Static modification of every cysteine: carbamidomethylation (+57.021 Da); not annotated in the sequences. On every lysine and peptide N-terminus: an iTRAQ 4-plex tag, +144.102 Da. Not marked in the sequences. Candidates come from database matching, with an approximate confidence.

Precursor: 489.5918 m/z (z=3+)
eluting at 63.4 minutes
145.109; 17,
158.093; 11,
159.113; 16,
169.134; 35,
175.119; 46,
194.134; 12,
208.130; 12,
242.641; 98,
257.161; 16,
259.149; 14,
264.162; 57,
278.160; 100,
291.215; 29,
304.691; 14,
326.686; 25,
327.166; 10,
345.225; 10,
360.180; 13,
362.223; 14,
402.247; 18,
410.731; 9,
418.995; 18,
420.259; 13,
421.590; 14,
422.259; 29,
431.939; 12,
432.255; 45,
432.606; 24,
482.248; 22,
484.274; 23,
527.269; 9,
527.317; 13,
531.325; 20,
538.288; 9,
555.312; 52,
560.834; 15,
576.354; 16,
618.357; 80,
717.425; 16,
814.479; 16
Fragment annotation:
| m/z | ion |
|---|---|
| 278.160 | b(4)-98^2 |
| 242.641 | b(3)-98^2 |
| 618.357 | y(6) |
| 555.312 | b(4)-98 |
| 175.119 | y(1) |
| 432.255 | y(4) |
| 326.686 | b(5)-98^2 |
| 484.274 | b(3)-98 |
| 531.325 | y(5) |
| 145.109 | whole tag |
| 257.161 | y(2)-17 |
| 814.479 | y(8) |
| 717.425 | y(7) |
| 208.130 | b(2)^2 |
| 158.093 | y(1)-17 |
| 345.225 | y(3) |
Peptide call: RNS[Phospho]APVSVSAVR (99%)
Modified residues: phosphorylation on S3
Share of listed intensity explained: 58%
Species: Mus musculus

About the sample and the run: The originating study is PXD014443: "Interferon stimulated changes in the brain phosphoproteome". The analysed material came from Mus musculus. Conditions of this sample: material: primary astrocytes; extract: singly phosphorylated peptides; fraction: 2. For digestion, trypsin was used. Instrument for these spectra: Q Exactive.